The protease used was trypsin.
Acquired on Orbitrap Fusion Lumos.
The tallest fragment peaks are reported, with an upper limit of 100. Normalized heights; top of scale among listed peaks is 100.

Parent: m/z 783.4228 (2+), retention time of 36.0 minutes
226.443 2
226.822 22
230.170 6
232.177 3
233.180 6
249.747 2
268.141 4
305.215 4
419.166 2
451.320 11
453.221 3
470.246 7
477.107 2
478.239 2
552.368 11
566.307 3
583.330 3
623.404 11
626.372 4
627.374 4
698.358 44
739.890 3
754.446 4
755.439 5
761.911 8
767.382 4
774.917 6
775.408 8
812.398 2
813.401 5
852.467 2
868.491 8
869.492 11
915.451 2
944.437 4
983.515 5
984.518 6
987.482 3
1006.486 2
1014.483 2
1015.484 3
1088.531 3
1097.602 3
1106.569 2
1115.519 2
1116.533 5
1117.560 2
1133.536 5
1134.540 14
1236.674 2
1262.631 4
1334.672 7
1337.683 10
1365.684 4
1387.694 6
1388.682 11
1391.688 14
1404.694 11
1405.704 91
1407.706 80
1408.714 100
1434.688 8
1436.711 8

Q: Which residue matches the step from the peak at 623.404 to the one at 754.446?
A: Taking the difference yields 131.042, in agreement with methionine (M), residue mass 131.040.

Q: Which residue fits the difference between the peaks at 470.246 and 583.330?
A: The gap equals 113.084 and corresponds to leucine or isoleucine (L/I), which has a residue mass of 113.084.

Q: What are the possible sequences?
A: ANQRLDNMATK[+304.2071]
How sure: firm, 99%

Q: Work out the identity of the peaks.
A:
* 451.320 = y1
* 552.368 = y2
* 623.404 = y3
* 754.446 = y4
* 868.491 = y5
* 983.515 = y6
* 470.246 = b4
* 583.330 = b5
* 698.358 = b6
* 812.398 = b7
* 1014.483 = b9
* 1115.519 = b10
* 453.221 = b4-NH3
* 566.307 = b5-NH3
* 774.917 = prec-NH3 2+
* 305.215 = intact tag
* 984.518 = y6 13C

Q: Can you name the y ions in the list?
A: y1, y2, y3, y4, y5 and y6.